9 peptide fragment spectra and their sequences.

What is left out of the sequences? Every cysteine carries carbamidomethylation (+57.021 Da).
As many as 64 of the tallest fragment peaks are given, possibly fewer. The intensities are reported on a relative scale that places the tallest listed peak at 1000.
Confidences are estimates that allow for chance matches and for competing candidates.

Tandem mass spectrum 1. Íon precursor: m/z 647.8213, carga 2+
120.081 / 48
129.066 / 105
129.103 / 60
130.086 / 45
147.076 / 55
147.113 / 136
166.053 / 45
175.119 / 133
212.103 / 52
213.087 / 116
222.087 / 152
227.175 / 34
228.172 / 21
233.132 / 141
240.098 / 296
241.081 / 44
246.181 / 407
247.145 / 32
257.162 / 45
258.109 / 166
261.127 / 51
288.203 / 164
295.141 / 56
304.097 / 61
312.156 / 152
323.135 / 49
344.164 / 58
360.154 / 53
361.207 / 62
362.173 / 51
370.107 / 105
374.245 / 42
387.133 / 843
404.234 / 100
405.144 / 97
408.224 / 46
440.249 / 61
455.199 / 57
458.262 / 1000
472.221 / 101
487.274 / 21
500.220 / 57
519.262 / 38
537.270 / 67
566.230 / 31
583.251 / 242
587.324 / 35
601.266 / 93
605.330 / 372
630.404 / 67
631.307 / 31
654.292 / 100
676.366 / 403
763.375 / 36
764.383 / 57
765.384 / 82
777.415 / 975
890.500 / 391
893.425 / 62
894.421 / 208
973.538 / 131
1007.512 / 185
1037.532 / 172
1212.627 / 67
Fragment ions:
y1: 147.113
y2: 246.181
y3: 361.207
y4: 458.262
y5: 605.330
y6: 676.366
y7: 777.415
y8: 890.500
y9: 1037.532
b2: 258.109
b3: 405.144
y1-H2O: 129.103
y1-NH3: 130.086
y2-H2O: 228.172
y4-H2O: 440.249
y5-H2O: 587.324
y9-CH4SO: 973.538
b2-H2O: 240.098
b2-NH3: 241.081
b3-H2O: 387.133
b4-H2O: 500.220
b5-H2O: 601.266
PD internal: 213.087
M(ox)I-CO internal: 233.132
M(ox)I internal: 261.127
PDV internal: 312.156
M(ox)IT-H2O internal: 344.164
FPD internal: 360.154
M(ox)IT internal: 362.173
Imm-F: 120.081
Top candidate: EQM(ox)ITAFPDVK, high, 99%
Modifications: oxidation on M3

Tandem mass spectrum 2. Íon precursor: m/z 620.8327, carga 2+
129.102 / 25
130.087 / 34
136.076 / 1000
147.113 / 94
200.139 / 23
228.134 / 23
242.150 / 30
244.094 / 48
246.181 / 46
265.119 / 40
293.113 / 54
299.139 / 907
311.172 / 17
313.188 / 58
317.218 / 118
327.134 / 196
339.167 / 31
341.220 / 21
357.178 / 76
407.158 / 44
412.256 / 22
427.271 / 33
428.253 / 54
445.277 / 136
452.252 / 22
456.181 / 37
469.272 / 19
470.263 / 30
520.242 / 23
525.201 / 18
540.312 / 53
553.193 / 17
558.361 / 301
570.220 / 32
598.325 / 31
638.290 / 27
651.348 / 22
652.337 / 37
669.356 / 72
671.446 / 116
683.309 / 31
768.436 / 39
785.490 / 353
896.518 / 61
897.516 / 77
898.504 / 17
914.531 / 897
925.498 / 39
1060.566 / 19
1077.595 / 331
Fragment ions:
y1: 147.113
y2: 246.181
y3: 317.218
y4: 445.277
y5: 558.361
y6: 671.446
y7: 785.490
y8: 914.531
y9: 1077.595
b2: 327.134
b3: 456.181
b4: 570.220
b5: 683.309
y1-H2O: 129.102
y1-NH3: 130.087
y4-NH3: 428.253
y8-H2O: 896.518
y9-NH3: 1060.566
b4-NH3: 553.193
a2: 299.139
NI-CO internal: 200.139
NI internal: 228.134
LQ internal: 242.150
EN internal: 244.094
YE-CO internal: 265.119
YE internal: 293.113
LQA internal: 313.188
ENI-H2O internal: 339.167
NIL internal: 341.220
ENI internal: 357.178
YEN internal: 407.158
LQAV internal: 412.256
ENIL internal: 470.263
YENI internal: 520.242
Imm-Y: 136.076
Top candidate: YYENILQAVK, high, 99%
Modifications: none

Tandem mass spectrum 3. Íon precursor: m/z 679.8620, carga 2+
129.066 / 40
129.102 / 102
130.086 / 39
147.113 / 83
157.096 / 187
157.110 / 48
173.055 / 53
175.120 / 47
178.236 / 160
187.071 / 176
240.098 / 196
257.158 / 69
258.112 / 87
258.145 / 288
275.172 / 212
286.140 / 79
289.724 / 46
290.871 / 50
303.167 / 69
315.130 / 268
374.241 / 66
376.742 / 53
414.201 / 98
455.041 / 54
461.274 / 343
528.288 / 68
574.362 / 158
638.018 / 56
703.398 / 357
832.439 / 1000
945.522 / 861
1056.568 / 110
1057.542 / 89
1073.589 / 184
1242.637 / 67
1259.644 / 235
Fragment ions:
y1: 147.113
y2: 275.172
y3: 374.241
y4: 461.274
y5: 574.362
y6: 703.398
y7: 832.439
y8: 945.522
y9: 1073.589
y11: 1259.644
b2: 157.096
b3: 286.140
b4: 414.201
y1-NH3: 130.086
y9-NH3: 1056.568
y9-H2O++: 528.288
y11-NH3: 1242.637
a2: 129.102
a3: 258.145
GE internal: 187.071
GEQ internal: 315.130
Top candidate: VGEQLEELSVQK, high, 99%
Modifications: none

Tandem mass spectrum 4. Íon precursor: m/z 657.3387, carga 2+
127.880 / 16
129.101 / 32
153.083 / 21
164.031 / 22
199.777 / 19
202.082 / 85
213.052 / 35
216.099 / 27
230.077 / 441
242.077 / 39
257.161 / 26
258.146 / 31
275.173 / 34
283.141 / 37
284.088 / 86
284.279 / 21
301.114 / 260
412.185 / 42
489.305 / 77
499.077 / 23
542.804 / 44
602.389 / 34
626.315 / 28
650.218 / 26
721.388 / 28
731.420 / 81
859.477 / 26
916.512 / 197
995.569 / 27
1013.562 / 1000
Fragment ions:
y2: 275.173
y4: 489.305
y5: 602.389
y6: 731.420
y7: 859.477
y8: 916.512
y9: 1013.562
y10++: 542.804
b2: 230.077
b3: 301.114
y1-H2O: 129.101
y2-H2O: 257.161
y2-NH3: 258.146
b2-NH3: 213.052
b3-NH3: 284.088
a2: 202.082
PGQ internal: 283.141
PGQE internal: 412.185
PGQELT internal: 626.315
Top candidate: NDAPGQELTIQK, high, 99%
Modifications: none

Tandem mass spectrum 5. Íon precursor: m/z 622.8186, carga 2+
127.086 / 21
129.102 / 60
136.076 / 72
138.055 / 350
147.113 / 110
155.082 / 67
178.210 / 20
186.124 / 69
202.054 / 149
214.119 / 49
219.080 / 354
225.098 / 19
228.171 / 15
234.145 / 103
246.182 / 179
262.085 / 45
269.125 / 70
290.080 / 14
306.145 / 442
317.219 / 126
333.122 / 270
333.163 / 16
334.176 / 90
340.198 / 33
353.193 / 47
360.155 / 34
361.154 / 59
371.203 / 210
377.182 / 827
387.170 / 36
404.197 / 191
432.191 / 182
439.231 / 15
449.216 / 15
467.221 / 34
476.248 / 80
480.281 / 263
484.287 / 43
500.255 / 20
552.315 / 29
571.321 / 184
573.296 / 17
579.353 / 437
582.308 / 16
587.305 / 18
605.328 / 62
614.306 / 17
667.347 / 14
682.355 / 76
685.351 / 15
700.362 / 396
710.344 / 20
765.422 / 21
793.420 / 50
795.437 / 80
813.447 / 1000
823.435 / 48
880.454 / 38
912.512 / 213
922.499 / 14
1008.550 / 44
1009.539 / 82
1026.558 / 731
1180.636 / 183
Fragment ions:
y1: 147.113
y2: 234.145
y3: 371.203
y4: 484.287
y5: 571.321
y6: 700.362
y7: 813.447
y8: 912.512
y9: 1026.558
y10++: 587.305
b2: 219.080
b3: 333.122
b4: 432.191
y1-H2O: 129.102
y3-H2O: 353.193
y6-H2O: 682.355
y7-H2O: 795.437
y9-H2O: 1008.550
y9-NH3: 1009.539
b2-CH4SO: 155.082
b3-CH4SO: 269.125
a4: 404.197
prec-NH3++: 614.306
NV-CO internal: 186.124
NV internal: 214.119
HS internal: 225.098
M(ox)N internal: 262.085
M(ox)NV internal: 361.154
Top candidate: AM(ox)NVIESLHSK, high, 99%
Modifications: oxidation on M2

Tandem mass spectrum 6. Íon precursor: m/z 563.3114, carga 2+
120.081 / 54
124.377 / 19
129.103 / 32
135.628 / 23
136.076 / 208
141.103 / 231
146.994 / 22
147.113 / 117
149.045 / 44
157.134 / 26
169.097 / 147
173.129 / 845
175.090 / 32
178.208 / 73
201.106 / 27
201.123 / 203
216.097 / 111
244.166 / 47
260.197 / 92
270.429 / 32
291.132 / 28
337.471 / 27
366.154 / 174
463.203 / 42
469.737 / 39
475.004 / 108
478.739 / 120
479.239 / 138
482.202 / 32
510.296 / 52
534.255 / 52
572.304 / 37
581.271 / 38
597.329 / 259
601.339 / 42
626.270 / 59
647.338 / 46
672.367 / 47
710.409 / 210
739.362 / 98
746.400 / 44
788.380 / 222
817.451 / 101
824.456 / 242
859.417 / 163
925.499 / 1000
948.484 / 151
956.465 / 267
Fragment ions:
y1: 147.113
y2: 260.197
y4: 510.296
y5: 597.329
y6: 710.409
y7: 824.456
y8: 925.499
b2: 201.123
y1-H2O: 129.103
a2: 173.129
TN internal: 216.097
Imm-Y: 136.076
Top candidate: SITNLSSYLK, high, 99%
Modifications: none

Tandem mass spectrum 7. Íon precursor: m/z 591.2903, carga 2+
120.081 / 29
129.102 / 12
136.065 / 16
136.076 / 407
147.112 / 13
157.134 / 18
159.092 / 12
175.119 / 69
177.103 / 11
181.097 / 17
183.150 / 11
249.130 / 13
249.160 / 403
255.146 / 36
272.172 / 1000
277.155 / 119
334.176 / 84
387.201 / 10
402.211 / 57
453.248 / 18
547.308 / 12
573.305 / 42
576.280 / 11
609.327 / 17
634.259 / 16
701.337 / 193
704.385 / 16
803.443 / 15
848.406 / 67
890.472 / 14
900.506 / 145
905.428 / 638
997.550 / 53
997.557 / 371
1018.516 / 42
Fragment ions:
y1: 175.119
y2: 272.172
y3: 387.201
y6: 701.337
y7: 848.406
y8: 905.428
y9: 1018.516
b2: 277.155
b3: 334.176
y2-NH3: 255.146
a2: 249.160
Imm-F: 120.081
Imm-Y: 136.076
Imm-W: 159.092
Top candidate: YLGFGAWDPR, high, 99%
Modifications: none

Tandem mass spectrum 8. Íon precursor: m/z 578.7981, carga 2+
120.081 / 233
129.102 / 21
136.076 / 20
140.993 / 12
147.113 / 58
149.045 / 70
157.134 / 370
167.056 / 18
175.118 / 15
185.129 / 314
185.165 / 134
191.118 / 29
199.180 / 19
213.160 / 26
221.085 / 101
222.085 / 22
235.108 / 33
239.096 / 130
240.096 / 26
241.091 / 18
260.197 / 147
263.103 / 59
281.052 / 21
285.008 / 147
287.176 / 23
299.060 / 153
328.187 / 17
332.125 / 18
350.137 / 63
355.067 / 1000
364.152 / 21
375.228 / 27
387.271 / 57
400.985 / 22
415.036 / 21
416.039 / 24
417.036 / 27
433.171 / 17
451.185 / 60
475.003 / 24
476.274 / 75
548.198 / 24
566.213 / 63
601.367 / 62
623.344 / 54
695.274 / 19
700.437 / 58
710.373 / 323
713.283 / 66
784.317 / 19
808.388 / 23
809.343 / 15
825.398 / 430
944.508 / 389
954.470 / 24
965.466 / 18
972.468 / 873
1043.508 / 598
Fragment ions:
y1: 147.113
y2: 260.197
y3: 375.228
y4: 476.274
y5: 623.344
y6: 710.373
y7: 825.398
y8: 972.468
y9: 1043.508
b2: 185.129
y1-H2O: 129.102
y8-H2O: 954.470
a2: 157.134
SF internal: 235.108
FD internal: 263.103
FDS-H2O internal: 332.125
FDS internal: 350.137
FTD internal: 364.152
DSFT internal: 451.185
Imm-F: 120.081
Top candidate: IAFDSFTDIK, high, 99%
Modifications: none

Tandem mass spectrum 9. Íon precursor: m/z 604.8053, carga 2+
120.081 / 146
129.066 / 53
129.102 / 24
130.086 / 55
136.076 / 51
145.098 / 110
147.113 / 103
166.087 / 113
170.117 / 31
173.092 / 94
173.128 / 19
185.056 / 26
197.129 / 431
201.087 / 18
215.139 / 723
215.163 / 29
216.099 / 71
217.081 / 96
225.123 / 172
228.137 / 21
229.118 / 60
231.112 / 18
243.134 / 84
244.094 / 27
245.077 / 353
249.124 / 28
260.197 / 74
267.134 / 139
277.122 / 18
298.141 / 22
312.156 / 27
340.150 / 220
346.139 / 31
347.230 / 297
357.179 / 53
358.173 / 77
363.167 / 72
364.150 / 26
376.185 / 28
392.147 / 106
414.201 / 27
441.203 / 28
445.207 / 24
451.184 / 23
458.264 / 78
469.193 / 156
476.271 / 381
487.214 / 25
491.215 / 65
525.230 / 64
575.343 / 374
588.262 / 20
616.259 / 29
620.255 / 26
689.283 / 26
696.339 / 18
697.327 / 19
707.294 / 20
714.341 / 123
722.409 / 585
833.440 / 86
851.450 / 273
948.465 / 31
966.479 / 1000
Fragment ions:
y1: 147.113
y2: 260.197
y3: 347.230
y4: 476.271
y5: 575.343
y6: 722.409
y7: 851.450
y8: 966.479
b2: 243.134
y1-H2O: 129.102
y1-NH3: 130.086
y4-H2O: 458.264
y7-H2O: 833.440
y8-H2O: 948.465
b2-H2O: 225.123
b3-H2O: 340.150
b4-H2O: 469.193
b5-H2O: 616.259
a2: 215.139
ES internal: 217.081
ID internal: 229.118
DE internal: 245.077
EFV internal: 376.185
DEF internal: 392.147
DEFV internal: 491.215
Imm-F: 120.081
Top candidate: EIDEFVESLK, high, 99%
Modifications: none

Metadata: The study's record names Spodoptera frugiperda and Trichoplusia ni. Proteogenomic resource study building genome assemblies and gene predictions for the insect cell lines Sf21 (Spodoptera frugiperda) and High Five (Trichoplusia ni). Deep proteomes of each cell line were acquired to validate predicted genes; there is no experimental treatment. The digesting enzyme was trypsin. These are deconvoluted peaks, so an ion of higher charge, the precursor included, can appear at its 1+ m/z.